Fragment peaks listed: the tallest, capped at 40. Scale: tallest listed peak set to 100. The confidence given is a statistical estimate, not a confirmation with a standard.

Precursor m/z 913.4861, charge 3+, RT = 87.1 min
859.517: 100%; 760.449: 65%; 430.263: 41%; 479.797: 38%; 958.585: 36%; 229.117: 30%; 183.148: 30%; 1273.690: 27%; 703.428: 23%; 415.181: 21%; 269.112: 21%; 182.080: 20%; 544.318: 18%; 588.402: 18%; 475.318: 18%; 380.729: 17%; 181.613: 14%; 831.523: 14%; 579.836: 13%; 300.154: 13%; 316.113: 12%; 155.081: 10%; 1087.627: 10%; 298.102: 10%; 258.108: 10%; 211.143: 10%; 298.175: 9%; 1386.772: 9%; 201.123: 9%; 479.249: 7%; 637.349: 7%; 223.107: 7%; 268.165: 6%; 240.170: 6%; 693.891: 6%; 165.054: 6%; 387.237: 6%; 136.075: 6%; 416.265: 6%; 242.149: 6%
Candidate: [+304.2071]-GLIDGVVEADLVEALQEFGPISY (99%)
Modifications: a TMTpro tag on the N-terminus
Elemental formula: C119[13C]7H197N25[15N]2O40
Matched intensity: 75%
From protein: Heterogeneous nuclear ribonucleoprotein L (HNRNPL, P14866)
Location: 108-130
Taxon: Homo sapiens
Neutral mass: 2737.436 Da
Peak annotations: [(182.080, "y1 +Y"), (269.112, "y2 +S"), (479.249, "y4 +PI"), (475.318, "b2 +[+304.2071]-GL"), (588.402, "b3 +I"), (703.428, "b4 +D"), (760.449, "b5 +G"), (859.517, "b6 +V"), (958.585, "b7 +V"), (1087.627, "b8 +E"), (1273.690, "b10 +AD"), (1386.772, "b11 +L"), (831.523, "a6"), (155.081, "internal GP"), (183.148, "internal PI-CO"), (201.123, "internal IS"), (211.143, "internal PI"), (229.117, "internal ID"), (242.149, "internal LQ"), (258.108, "internal QE"), (268.165, "internal GPI"), (298.102, "internal EAD-H2O"), (298.175, "internal PIS"), (300.154, "internal VEA"), (316.113, "internal EAD"), (415.181, "internal VEAD"), (136.075, "immonium Y")]

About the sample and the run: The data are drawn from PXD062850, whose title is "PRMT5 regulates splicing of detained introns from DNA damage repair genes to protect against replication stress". The sample analysed here came from Homo sapiens. Sample details: material: Merkel cell carcinoma cells. Proteins were cut into peptides with trypsin. Acquired on Orbitrap Eclipse with HCD.